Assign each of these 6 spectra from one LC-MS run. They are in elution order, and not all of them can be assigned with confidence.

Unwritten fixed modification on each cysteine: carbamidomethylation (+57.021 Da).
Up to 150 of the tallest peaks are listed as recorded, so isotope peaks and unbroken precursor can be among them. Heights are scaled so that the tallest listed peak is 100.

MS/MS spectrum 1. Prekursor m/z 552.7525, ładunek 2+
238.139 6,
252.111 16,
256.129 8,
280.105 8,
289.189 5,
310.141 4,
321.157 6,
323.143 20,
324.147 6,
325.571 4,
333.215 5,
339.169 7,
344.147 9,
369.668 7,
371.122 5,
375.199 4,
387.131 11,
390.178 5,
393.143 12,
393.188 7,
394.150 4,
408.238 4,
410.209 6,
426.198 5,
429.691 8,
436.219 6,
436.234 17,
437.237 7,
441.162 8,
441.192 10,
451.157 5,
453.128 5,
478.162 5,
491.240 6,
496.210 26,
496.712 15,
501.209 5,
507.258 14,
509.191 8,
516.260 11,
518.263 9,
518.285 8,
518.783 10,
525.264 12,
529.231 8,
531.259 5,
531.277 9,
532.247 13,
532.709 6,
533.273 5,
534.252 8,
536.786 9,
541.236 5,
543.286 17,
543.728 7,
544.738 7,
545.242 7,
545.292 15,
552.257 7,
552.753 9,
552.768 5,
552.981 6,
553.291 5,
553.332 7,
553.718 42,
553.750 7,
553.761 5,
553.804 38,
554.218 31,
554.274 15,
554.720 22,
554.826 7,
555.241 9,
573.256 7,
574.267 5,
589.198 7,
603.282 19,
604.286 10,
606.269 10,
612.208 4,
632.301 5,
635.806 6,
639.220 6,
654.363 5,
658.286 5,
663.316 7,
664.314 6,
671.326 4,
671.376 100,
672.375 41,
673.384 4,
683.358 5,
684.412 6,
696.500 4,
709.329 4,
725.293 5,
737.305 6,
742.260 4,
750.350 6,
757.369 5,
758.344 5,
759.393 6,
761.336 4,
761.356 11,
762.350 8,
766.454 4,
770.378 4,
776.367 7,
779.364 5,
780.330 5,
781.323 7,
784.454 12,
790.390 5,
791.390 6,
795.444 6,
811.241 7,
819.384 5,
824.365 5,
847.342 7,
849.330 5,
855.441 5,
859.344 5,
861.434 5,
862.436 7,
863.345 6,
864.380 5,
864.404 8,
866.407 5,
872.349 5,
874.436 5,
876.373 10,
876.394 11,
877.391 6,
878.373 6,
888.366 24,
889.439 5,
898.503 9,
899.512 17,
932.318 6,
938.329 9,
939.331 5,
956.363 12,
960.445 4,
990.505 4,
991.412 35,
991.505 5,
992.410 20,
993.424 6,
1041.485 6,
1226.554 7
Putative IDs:
1) LDDGTADQNR, tentative
Peak annotations: y4 = 532.247 | y5 = 603.282 | y7 = 761.356 | y8 = 876.373 | y9 = 991.412 | y9++ = 496.210 | b3 = 344.147 | b6 = 573.256 | y8-NH3 = 859.344 | y8-H2O++ = 429.691 | b6-H2O = 555.241 | prec++ = 552.753 | y9++ 13C = 496.712 | y5 13C = 604.286 | y9 13C = 992.410

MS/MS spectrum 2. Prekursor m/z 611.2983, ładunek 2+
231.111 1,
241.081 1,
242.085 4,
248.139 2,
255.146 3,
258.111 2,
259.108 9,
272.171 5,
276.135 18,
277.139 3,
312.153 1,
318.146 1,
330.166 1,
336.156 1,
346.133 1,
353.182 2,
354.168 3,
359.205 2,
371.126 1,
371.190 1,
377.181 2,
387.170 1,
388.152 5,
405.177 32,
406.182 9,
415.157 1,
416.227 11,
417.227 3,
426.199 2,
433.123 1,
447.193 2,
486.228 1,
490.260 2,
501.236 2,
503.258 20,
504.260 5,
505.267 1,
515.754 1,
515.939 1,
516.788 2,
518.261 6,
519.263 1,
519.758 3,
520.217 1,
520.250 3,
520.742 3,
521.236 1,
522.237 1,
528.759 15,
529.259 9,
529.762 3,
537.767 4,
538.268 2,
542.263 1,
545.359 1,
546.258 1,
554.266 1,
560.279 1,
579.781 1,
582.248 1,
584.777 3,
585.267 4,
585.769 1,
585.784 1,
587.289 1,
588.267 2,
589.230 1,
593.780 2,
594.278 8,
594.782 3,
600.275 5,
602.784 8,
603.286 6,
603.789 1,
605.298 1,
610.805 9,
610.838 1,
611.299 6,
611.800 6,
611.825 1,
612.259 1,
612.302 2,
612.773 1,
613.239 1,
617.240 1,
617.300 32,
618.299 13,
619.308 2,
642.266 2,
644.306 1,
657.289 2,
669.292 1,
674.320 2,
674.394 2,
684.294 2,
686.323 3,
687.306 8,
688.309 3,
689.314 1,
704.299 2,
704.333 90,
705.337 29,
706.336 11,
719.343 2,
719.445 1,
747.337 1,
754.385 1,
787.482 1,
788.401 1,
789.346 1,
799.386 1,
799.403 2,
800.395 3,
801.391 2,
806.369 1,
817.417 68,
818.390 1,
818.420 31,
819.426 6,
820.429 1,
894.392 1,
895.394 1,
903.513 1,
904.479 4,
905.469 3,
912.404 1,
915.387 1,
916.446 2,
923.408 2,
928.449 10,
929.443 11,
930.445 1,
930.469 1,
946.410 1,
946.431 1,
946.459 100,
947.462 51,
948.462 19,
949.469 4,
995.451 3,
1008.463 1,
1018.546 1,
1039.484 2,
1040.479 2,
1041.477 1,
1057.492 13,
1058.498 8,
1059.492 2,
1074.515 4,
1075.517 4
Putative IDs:
1) MSVSISNQNNK, fairly confident
Peak annotations: y4 = 503.258 | y5 = 617.300 | y6 = 704.333 | y7 = 817.417 | b3 = 318.146 | b4 = 405.177 | b5 = 518.261 | b6 = 605.298 | b7 = 719.343 | y4-NH3 = 486.228 | y5-NH3 = 600.275 | y6-H2O = 686.323 | y6-NH3 = 687.306 | y7-H2O = 799.403 | y7-NH3 = 800.395 | b4-H2O = 387.170 | b6-H2O = 587.289 | prec-NH3++ = 602.784 | prec++ = 611.299 | b4 13C = 406.182 | y4 13C = 504.260 | y4 13C2 = 505.267 | b5 13C = 519.263 | prec-NH3++ 13C = 603.286 | prec-NH3++ 13C2 = 603.789 | prec++ 13C = 611.800 | prec++ 13C2 = 612.302 | y5 13C = 618.299 | y5 13C2 = 619.308 | y6-NH3 13C = 688.309 | y6-NH3 13C2 = 689.314 | y6 13C = 705.337 | y6 13C2 = 706.336 | y7-NH3 13C = 801.391 | y7 13C = 818.420 | y7 13C2 = 819.426 | y7 13C3 = 820.429

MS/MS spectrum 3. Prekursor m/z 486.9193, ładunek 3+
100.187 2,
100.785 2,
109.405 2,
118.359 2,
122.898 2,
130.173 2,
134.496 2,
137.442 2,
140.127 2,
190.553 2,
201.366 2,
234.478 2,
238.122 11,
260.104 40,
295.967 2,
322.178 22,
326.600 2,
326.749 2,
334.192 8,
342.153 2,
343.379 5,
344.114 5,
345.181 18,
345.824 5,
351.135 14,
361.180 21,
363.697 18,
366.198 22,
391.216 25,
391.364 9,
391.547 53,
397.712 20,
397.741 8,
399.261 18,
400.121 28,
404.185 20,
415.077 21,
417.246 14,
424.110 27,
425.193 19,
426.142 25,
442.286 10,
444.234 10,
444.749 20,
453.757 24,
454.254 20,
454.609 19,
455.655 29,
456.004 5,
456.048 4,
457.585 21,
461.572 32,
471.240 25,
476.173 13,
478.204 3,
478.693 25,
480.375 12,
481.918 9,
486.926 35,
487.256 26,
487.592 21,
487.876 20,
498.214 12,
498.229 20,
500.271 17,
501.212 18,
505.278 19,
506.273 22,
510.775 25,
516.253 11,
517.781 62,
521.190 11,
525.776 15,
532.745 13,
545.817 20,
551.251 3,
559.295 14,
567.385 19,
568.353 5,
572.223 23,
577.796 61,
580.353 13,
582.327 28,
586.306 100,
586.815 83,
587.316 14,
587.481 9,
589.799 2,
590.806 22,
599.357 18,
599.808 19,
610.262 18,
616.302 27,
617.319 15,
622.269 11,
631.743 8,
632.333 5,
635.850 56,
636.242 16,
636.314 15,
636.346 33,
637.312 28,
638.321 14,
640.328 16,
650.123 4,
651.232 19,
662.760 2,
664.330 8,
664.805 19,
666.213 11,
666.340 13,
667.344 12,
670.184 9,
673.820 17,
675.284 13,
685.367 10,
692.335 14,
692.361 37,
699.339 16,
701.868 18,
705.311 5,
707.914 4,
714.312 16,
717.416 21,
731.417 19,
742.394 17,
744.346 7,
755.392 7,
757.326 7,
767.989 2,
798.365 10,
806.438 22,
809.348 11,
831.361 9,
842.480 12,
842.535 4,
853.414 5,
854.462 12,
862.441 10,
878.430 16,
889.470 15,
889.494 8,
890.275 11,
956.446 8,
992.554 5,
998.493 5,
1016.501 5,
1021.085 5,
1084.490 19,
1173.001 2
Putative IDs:
1) GMVHQLRPMFSR, fairly confident
Peak annotations: y5 = 637.312 | y7++ = 453.757 | y8++ = 517.781 | y9++ = 586.306 | y10++ = 635.850 | b4 = 425.193 | b6 = 666.340 | b9++ = 525.776 | y3-H2O = 391.216 | y7-NH3 = 889.470 | y7-H2O++ = 444.749 | y9-NH3++ = 577.796 | y11-H2O++ = 692.361 | y7++ 13C = 454.254 | y10++ 13C = 636.346

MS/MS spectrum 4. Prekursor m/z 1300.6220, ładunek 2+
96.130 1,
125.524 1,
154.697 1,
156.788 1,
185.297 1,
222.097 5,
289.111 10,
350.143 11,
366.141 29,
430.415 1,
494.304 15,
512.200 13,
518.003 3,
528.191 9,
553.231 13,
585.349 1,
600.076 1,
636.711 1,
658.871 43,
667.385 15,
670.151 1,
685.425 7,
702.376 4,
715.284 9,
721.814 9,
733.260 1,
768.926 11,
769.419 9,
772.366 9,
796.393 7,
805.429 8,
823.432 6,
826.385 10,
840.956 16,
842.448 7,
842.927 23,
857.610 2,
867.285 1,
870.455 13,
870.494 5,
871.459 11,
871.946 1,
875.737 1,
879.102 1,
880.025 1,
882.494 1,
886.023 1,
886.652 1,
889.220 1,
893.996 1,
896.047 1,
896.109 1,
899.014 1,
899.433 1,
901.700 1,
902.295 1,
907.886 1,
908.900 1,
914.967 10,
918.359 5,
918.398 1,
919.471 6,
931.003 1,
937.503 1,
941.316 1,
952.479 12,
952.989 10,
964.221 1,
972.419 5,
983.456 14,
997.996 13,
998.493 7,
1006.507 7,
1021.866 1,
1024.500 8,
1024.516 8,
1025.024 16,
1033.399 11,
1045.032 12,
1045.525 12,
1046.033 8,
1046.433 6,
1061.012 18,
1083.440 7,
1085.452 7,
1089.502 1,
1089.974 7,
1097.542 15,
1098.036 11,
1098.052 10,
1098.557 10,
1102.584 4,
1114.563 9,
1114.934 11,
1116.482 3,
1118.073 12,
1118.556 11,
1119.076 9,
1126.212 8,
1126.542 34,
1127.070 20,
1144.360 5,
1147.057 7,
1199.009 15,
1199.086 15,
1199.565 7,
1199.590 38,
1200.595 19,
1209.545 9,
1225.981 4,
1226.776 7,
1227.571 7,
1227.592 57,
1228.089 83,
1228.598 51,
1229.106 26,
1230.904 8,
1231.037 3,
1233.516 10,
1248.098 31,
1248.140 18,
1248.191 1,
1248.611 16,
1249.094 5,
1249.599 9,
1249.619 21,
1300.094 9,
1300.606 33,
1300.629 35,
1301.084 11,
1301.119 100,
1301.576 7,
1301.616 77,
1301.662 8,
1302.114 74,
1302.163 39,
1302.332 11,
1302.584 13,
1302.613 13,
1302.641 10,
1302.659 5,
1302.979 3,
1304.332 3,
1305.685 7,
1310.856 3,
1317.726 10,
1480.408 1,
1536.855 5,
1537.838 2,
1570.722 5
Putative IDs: not identified

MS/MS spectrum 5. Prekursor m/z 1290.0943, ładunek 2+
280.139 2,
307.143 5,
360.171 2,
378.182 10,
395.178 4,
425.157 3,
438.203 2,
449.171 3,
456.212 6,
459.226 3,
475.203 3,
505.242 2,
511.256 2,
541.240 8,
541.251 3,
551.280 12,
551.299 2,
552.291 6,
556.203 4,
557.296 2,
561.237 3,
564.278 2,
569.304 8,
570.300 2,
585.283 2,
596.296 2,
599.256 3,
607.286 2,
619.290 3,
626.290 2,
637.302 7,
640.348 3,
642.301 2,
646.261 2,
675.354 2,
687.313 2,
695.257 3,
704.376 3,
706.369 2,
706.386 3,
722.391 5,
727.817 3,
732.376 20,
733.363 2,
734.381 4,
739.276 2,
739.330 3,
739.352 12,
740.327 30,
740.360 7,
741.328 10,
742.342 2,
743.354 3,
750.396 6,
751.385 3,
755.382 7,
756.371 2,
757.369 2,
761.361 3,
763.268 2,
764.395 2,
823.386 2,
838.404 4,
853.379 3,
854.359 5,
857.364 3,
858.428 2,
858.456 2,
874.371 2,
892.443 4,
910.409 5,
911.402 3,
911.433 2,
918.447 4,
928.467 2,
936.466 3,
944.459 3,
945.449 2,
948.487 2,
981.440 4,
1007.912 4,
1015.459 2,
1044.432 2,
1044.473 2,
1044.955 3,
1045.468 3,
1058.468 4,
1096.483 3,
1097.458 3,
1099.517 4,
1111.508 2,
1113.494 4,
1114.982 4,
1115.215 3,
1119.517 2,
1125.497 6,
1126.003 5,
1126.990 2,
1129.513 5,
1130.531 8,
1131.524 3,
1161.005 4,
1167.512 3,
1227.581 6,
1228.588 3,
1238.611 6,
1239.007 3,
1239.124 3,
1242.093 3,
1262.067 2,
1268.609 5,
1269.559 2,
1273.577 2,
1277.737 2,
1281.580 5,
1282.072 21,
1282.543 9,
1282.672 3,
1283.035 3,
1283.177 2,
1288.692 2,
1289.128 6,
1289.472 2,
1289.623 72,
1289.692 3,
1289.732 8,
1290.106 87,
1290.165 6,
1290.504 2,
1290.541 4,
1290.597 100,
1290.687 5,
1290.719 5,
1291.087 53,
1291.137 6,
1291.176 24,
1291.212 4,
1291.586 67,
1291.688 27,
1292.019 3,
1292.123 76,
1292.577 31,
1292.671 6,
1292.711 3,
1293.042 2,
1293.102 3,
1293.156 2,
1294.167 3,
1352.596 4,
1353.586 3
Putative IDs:
1) TVIYGSIWYQGEANSGNPTYACK, leaning
Peak annotations: y2 = 307.143 | y3 = 378.182 | y4 = 541.240 | y5 = 642.301 | y6 = 739.352 | y7 = 853.379 | y8 = 910.409 | b11 = 1268.609 | y3-H2O = 360.171 | y14-NH3++ = 740.327 | prec-NH3++ = 1281.580 | y6 13C = 740.360

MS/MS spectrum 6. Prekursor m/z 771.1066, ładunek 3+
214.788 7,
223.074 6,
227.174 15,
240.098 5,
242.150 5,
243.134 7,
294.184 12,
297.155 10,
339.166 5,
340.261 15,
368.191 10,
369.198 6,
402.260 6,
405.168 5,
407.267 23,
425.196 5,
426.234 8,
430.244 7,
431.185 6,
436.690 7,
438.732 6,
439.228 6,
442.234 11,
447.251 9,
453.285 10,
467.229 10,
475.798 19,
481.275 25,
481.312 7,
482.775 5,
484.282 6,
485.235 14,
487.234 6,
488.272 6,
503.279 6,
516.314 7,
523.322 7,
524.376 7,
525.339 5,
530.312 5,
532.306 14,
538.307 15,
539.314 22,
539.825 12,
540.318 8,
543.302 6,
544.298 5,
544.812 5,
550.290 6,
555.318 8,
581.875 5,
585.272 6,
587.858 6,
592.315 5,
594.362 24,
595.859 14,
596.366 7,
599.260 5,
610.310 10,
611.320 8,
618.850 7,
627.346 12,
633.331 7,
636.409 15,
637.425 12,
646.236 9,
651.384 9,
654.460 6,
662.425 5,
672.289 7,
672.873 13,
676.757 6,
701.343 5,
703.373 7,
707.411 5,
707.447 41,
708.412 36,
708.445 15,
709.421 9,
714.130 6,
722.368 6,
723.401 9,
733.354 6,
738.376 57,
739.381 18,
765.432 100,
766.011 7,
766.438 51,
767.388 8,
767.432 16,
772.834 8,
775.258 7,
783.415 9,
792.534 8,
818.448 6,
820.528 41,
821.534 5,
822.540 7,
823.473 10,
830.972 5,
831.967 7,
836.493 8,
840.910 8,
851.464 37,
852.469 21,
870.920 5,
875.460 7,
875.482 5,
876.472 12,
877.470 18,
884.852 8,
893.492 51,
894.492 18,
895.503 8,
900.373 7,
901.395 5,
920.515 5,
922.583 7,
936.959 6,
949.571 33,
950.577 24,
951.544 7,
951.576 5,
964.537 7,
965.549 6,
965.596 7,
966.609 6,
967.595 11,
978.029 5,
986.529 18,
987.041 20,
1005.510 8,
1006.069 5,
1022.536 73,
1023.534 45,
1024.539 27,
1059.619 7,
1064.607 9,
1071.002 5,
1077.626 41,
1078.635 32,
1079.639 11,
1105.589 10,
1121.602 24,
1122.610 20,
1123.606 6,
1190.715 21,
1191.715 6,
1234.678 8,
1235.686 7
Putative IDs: none found

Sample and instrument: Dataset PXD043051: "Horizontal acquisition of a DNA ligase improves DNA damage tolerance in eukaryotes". Taxon: Adineta vaga. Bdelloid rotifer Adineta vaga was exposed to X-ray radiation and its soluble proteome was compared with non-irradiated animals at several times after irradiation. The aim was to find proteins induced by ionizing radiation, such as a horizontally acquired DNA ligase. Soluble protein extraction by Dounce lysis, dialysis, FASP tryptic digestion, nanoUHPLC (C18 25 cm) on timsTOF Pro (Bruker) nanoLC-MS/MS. Experimental condition: material: whole animal soluble protein extract. The proteins had been digested by trypsin. Instrument for these spectra: timsTOF Pro.